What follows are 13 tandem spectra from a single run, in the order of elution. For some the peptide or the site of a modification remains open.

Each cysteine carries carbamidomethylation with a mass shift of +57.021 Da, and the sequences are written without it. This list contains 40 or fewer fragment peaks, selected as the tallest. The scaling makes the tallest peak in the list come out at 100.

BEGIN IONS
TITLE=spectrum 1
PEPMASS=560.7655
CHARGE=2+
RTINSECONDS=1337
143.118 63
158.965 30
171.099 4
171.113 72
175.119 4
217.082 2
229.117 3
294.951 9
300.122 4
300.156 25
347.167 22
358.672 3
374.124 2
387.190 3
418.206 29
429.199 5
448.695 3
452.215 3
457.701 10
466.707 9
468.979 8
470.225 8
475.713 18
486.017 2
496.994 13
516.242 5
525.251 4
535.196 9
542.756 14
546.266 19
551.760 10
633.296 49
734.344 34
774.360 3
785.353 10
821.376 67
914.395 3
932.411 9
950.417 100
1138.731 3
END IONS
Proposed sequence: AVESTSQAGDR
Estimated probability: 0.99
Share of listed intensity explained: 81%
Assigned peaks: a2 (143.118), b2 (171.113), y1 (175.119), internal ES (217.082), internal VE (229.117), b3 (300.156), y3 (347.167), y7-H2O²⁺ (358.672), b4 (387.190), y4 (418.206), y9-H2O²⁺ (466.707), b5-H2O (470.225), y9²⁺ (475.713), y10-H2O²⁺ (516.242), y10²⁺ (525.251), y5 (546.266), prec-H2O²⁺ (551.760), y6 (633.296), y7 (734.344), b8 (774.360), y8 (821.376), y9-H2O (932.411), y9 (950.417)

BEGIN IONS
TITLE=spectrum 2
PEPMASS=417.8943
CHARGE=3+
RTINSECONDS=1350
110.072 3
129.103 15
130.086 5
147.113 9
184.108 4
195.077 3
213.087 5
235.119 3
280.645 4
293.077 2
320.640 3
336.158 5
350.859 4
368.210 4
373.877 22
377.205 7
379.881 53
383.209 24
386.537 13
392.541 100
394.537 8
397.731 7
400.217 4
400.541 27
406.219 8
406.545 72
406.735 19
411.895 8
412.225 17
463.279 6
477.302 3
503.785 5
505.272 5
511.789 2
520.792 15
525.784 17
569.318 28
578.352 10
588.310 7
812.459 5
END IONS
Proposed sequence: NPDLPHTTTKK
Estimated probability: 0.99
Share of listed intensity explained: 35%
Assigned peaks: immonium H (110.072), y1-H2O (129.103), y1-NH3 (130.086), y1 (147.113), a2 (184.108), b2-NH3 (195.077), y10³⁺ (379.881), y7-H2O²⁺ (397.731), y7²⁺ (406.735), prec-H2O³⁺ (411.895), y8²⁺ (463.279), y4 (477.302), y9-H2O²⁺ (511.789), y9²⁺ (520.792), y10²⁺ (569.318), y5 (578.352), y7 (812.459)

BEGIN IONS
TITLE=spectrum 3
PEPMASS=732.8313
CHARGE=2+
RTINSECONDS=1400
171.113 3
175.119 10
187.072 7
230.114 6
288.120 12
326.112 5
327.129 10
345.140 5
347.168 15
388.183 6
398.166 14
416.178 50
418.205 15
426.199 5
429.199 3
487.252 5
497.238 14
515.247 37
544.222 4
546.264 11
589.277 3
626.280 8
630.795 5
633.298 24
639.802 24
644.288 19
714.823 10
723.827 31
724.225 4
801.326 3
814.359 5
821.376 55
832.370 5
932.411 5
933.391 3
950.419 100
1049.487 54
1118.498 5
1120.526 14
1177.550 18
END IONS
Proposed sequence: N[+0.9840]ATGAVESTSQAGDR
Estimated probability: 0.99
Share of listed intensity explained: 95%
Assigned peaks: internal AV (171.113), y1 (175.119), b2 (187.072), internal ATG (230.114), b3 (288.120), b4-H2O (327.129), b4 (345.140), y3 (347.168), a5 (388.183), b5-H2O (398.166), b5 (416.178), y4 (418.205), a6 (487.252), b6-H2O (497.238), b6 (515.247), y5 (546.264), y12²⁺ (589.277), b7-H2O (626.280), y13-H2O²⁺ (630.795), y6 (633.298), y13²⁺ (639.802), b7 (644.288), prec-H2O²⁺ (723.827), b9-H2O (814.359), y8 (821.376), b9 (832.370), y9-H2O (932.411), y9-NH3 (933.391), y9 (950.419), y10 (1049.487), b12 (1118.498), y11 (1120.526), y12 (1177.550)

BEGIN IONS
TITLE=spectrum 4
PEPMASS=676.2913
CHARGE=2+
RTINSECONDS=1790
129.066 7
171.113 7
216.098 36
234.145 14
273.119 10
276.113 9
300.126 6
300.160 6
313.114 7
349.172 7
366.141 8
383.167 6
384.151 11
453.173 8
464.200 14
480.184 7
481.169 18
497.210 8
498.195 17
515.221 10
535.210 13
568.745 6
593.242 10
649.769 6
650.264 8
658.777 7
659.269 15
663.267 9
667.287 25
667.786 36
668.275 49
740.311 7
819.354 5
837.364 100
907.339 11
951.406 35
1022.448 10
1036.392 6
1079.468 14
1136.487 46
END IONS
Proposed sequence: TNGGANPFEDDSK
Estimated probability: 0.99
Share of listed intensity explained: 70%
Assigned peaks: internal GA (129.066), b2 (216.098), y2 (234.145), b3 (273.119), b4-NH3 (313.114), y3 (349.172), b5-H2O (383.167), b5-NH3 (384.151), y4 (464.200), b6-H2O (497.210), b6-NH3 (498.195), b6 (515.221), y11²⁺ (568.745), y5 (593.242), prec-H2O²⁺ (667.287), prec-NH3²⁺ (667.786), y6 (740.311), y7-H2O (819.354), y7 (837.364), y8 (951.406), y9 (1022.448), y10 (1079.468), y11 (1136.487)

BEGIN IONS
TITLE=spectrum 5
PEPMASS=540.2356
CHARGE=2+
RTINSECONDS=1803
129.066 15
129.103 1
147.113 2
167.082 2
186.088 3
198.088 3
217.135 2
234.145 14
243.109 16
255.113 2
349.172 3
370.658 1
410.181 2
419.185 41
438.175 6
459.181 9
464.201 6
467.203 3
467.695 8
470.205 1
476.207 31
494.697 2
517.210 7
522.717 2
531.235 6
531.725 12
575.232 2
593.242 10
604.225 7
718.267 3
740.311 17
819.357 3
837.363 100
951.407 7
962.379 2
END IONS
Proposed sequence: GANPFEDDSK
Estimated probability: 0.99
Share of listed intensity explained: 89%
Assigned peaks: b2 (129.066), y1-H2O (129.103), y1 (147.113), internal AN (186.088), y2 (234.145), b3 (243.109), y3 (349.172), y6²⁺ (370.658), y7-H2O²⁺ (410.181), y7²⁺ (419.185), y4 (464.201), y8-H2O²⁺ (467.203), y8-NH3²⁺ (467.695), b5-NH3 (470.205), y8²⁺ (476.207), prec-H2O²⁺ (531.235), prec-NH3²⁺ (531.725), y5-H2O (575.232), y5 (593.242), internal PFEDD (604.225), y6 (740.311), y7-H2O (819.357), y7 (837.363), y8 (951.407)

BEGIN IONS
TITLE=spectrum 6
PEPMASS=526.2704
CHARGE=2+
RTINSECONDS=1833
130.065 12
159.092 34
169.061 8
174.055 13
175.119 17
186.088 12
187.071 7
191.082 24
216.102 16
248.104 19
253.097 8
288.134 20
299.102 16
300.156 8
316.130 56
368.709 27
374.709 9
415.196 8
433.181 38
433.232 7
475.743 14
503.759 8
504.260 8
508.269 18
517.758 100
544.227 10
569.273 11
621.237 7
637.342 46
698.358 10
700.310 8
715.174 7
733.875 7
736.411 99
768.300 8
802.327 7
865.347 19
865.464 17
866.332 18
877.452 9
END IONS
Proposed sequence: WEVGNYKR
Estimated probability: 0.95
Share of listed intensity explained: 52%
Assigned peaks: immonium W (159.092), y1 (175.119), a2 (288.134), b2 (316.130), y6²⁺ (368.709), b3 (415.196), y7²⁺ (433.232), prec-NH3²⁺ (517.758), y5 (637.342), y6 (736.411)

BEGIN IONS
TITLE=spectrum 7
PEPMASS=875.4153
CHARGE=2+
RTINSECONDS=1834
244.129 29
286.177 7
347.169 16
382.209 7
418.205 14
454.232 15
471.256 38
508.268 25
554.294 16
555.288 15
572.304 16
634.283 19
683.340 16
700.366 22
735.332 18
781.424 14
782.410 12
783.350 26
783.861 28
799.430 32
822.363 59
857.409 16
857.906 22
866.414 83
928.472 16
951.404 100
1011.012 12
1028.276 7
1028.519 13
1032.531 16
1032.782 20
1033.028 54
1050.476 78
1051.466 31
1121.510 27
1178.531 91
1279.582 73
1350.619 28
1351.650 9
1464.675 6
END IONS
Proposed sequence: ALTNATGAVESTSQ[+0.9840]AGDR
Estimated probability: 0.99
Share of listed intensity explained: 75%
Assigned peaks: b3 (286.177), y3 (347.169), b4-H2O (382.209), y4 (418.205), b5-NH3 (454.232), b5 (471.256), b6-H2O (554.294), b6-NH3 (555.288), b6 (572.304), y6 (634.283), b8-NH3 (683.340), b8 (700.366), y7 (735.332), b9-H2O (781.424), b9-NH3 (782.410), y16²⁺ (783.350), b9 (799.430), y8 (822.363), prec-H2O²⁺ (866.414), b10 (928.472), y9 (951.404), y10 (1050.476), y11 (1121.510), y12 (1178.531), y13 (1279.582), y14 (1350.619), y15 (1464.675)

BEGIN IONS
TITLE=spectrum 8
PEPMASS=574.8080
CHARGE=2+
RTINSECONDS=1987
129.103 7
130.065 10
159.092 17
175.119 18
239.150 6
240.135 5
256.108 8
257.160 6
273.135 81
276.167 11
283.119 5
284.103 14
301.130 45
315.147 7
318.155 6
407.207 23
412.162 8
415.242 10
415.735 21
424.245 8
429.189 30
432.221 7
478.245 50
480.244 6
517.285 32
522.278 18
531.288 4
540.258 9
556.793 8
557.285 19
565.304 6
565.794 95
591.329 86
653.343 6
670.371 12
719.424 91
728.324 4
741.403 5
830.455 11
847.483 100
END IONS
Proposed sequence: [+43.0058]-KEEKLAMTR
Estimated probability: 0.98
Share of listed intensity explained: 34%
Assigned peaks: y1 (175.119), y2 (276.167), y3 (407.207), y7-H2O²⁺ (415.735), y4 (478.245), y5 (591.329), y6 (719.424), y7-H2O (830.455)

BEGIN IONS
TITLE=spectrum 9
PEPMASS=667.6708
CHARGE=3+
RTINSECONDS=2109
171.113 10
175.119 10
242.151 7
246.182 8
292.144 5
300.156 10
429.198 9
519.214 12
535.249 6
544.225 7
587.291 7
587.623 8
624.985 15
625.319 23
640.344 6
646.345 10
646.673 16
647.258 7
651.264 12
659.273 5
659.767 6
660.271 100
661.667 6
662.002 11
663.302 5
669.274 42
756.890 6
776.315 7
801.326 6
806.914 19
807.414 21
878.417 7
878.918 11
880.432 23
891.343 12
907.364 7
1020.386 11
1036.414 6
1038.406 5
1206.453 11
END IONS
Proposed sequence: GAIM[+15.9949]TEADKVSELHQEVK
Estimated probability: 0.60
Other contenders: something unlisted [0.40]
Assigned peaks: b3 (242.151), y2 (246.182), y15³⁺ (587.291), y15³⁺ isotope (587.623), y16³⁺ (624.985), y16³⁺ isotope (625.319), y5 (640.344), prec-H2O³⁺ (661.667), prec-NH3³⁺ (662.002), y14²⁺ (806.914), y14²⁺ isotope (807.414), b16²⁺ (878.417), b16²⁺ isotope (878.918), y15²⁺ (880.432)

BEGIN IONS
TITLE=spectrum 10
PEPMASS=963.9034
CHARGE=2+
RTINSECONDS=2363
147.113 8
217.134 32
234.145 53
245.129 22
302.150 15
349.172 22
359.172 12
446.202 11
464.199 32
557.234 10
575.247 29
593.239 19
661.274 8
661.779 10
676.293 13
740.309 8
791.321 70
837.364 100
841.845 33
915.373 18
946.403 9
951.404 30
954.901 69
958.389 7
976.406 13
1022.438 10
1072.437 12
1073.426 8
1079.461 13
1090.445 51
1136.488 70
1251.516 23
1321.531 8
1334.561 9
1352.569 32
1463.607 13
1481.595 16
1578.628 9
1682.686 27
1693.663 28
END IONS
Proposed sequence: PFGGSETN[+0.9840]GGANPFEDDSK
Estimated probability: 0.99
Share of listed intensity explained: 96%
Assigned peaks: y1 (147.113), a2 (217.134), y2 (234.145), b2 (245.129), b3 (302.150), y3 (349.172), b4 (359.172), b5 (446.202), y4 (464.199), b6-H2O (557.234), b6 (575.247), y5 (593.239), b7 (676.293), y6 (740.309), b8 (791.321), y7 (837.364), y17²⁺ (841.845), y18²⁺ (915.373), y8 (951.404), prec-H2O²⁺ (954.901), b11-H2O (958.389), b11 (976.406), y9 (1022.438), b12-H2O (1072.437), b12-NH3 (1073.426), y10 (1079.461), b12 (1090.445), y11 (1136.488), y12 (1251.516), b14 (1334.561), y13 (1352.569), b15 (1463.607), y14 (1481.595), b16 (1578.628), y17 (1682.686), b17 (1693.663)

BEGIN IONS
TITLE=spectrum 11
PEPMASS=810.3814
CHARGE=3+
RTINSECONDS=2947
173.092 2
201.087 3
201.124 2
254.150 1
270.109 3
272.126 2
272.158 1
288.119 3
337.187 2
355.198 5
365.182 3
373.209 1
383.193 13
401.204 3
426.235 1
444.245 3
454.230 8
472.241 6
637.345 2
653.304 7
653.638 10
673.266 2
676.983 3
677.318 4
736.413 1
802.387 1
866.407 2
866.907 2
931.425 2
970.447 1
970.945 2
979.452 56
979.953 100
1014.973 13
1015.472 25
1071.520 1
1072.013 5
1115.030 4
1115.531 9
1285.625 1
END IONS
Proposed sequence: EASLAPEETTDSFWEVGNYKR
Estimated probability: 0.90
Share of listed intensity explained: 85%
Assigned peaks: a2 (173.092), b2 (201.087), b3-H2O (270.109), b3 (288.119), a4 (373.209), b4-H2O (383.193), b4 (401.204), a5 (444.245), b5-H2O (454.230), b5 (472.241), y5 (637.345), internal PEETTD (673.266), y6 (736.413), y14²⁺ (866.407), y14²⁺ isotope (866.907), y16-H2O²⁺ (970.447), y16-NH3²⁺ (970.945), y16²⁺ (979.452), y16²⁺ isotope (979.953), y17²⁺ (1014.973), y17²⁺ isotope (1015.472), y18²⁺ (1071.520), y19²⁺ (1115.030), y19²⁺ isotope (1115.531), y10 (1285.625)

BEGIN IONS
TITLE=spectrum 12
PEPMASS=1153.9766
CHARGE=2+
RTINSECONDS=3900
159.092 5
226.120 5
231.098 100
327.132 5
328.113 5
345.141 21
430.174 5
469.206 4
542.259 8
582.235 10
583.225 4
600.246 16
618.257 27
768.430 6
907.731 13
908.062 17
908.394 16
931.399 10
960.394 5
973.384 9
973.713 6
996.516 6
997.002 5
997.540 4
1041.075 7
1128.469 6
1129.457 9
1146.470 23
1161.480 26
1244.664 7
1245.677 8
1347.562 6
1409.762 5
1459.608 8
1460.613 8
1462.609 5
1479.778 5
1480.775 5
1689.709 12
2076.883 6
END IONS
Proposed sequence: STSGPGMPMNWPQFEEWNPD
Estimated probability: 0.90
Share of listed intensity explained: 62%
Assigned peaks: immonium W (159.092), internal PQ (226.120), y2 (231.098), y3-H2O (327.132), y3-NH3 (328.113), y3 (345.141), internal EWN (430.174), b6-H2O (469.206), b7-H2O (600.246), b7 (618.257), b10 (960.394), b11-H2O (1128.469), b11-NH3 (1129.457), b11 (1146.470), y9 (1161.480), y10 (1347.562), y13 (1689.709), b18 (2076.883)

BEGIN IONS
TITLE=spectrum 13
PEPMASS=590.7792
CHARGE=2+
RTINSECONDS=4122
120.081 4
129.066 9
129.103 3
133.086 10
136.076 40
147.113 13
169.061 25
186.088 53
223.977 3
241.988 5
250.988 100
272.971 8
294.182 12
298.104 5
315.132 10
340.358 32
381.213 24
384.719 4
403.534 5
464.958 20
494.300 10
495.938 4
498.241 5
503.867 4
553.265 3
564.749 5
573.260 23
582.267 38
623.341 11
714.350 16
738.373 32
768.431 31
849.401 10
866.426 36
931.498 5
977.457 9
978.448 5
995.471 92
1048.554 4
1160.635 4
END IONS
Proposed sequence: GQEQDELSFK
Estimated probability: 0.99
Share of listed intensity explained: 55%
Assigned peaks: immonium F (120.081), y1-H2O (129.103), y1 (147.113), b2-NH3 (169.061), b2 (186.088), y2 (294.182), b3-NH3 (298.104), b3 (315.132), y3 (381.213), y4 (494.300), y8²⁺ (498.241), y9-H2O²⁺ (553.265), prec-NH3²⁺ (582.267), y5 (623.341), y6 (738.373), y7-NH3 (849.401), y7 (866.426), y8-H2O (977.457), y8-NH3 (978.448), y8 (995.471)

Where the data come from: Source organism: Homo sapiens. Which fragmentation method? HCD.